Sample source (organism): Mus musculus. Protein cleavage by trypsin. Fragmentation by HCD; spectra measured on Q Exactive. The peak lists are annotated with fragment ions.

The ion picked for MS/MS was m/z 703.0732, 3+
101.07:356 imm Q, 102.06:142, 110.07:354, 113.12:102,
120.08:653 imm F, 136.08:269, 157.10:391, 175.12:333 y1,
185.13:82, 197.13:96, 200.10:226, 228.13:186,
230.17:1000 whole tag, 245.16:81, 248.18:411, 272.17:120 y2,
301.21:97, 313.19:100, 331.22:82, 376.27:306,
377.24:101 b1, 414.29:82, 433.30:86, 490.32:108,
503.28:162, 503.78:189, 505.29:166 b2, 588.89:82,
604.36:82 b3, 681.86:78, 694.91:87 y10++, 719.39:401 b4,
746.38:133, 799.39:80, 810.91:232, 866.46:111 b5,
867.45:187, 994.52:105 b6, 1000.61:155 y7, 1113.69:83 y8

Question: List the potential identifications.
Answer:
1. (+229.16)-FQVDFQLGNSLK(+229.16)PR: 99%

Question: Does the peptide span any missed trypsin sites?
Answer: No missed cleavages.

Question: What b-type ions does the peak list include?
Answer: b1, b2, b3, b4, b5 and b6.